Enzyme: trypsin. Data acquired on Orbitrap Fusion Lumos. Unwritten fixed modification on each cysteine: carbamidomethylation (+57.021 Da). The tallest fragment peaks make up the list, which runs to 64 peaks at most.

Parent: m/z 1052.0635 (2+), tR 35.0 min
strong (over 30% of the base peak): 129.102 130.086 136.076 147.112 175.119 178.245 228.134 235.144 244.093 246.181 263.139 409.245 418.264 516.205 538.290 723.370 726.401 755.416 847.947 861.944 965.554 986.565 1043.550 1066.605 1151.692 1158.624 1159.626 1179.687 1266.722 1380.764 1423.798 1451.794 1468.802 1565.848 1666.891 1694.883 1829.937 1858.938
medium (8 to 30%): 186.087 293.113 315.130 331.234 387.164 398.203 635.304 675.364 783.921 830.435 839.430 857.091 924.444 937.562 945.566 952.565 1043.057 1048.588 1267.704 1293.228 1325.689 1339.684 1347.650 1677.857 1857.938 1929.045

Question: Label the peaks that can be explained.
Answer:
ion	m/z
y1-H2O	129.102
y1-NH3	130.086
Imm-Y	136.076
y1	147.112
internal NA	186.087
b3	228.134
internal YV-CO	235.144
internal NE	244.093
y2	246.181
internal YV	263.139
internal EY	293.113
internal ANE	315.130
internal SNAN	387.164
y3	409.245
y4	538.290
y5-NH3	635.304
y6	723.370
b15(2+)	726.401
b8	755.416
b17-NH3(2+)	839.430
b17(2+)	847.947
y8	924.444
a10	937.562
b10	965.554
precursor-H2O(2+)	1043.057
precursor-NH3(2+)	1043.550
b11-H2O	1048.588
b11	1066.605
a12	1151.692
b12	1179.687
b13	1266.722
b14	1380.764
a15	1423.798
b15	1451.794
b16	1565.848
a17	1666.891
b17-NH3	1677.857
b17	1694.883
b18	1857.938
b18 isotope	1858.938

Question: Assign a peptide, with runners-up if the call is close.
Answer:
1. GGLQSGVRPITISNANEYVK | near certain

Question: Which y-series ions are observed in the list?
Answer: y1, y2, y3, y4, y6 and y8.